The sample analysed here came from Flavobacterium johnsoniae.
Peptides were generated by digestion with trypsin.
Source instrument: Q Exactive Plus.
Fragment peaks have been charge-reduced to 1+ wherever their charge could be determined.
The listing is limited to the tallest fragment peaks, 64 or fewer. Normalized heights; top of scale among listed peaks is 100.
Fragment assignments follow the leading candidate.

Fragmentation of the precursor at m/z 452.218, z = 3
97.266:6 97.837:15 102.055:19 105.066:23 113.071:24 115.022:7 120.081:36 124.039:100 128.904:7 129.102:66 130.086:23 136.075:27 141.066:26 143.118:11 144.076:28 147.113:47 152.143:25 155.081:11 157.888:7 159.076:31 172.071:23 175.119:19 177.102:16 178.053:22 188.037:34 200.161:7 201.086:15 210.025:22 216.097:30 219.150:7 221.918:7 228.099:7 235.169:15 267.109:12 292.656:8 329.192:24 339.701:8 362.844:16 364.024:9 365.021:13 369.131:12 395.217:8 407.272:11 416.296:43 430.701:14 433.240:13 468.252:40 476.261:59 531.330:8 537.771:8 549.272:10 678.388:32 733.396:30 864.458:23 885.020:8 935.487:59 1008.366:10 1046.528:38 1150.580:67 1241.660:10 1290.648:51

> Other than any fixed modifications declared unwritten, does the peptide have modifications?
Yes, the peptide carries oxidation on M2 and carbamidomethylation on E6.

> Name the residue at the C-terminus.
It is arginine (R).

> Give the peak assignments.
y1 at 175.12; y3 at 416.30; y4 at 531.33; y5 at 678.39; y5(2+) at 339.70; y6 at 864.46; y7 at 935.49; y7(2+) at 468.25; y9 at 1150.58; y8-17 at 1046.53; b2-64 at 141.07; b3-64 at 228.10; imm(F) at 120.08

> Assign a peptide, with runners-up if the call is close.
GM[Oxidation]SQAE[Carbamidomethyl]FDKLR
Reliability: 90%

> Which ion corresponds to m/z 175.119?
Ion: y1. m/z: 175.119. Corresponds to the last residue (R), charge 1+.

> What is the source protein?
Polysaccharide export protein (Fjoh_0353, A5FN31), residues 68 to 78.

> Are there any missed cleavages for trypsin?
Yes: after K9 (1 in all).

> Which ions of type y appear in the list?
y1, y3, y4, y5, y6, y7 and y9.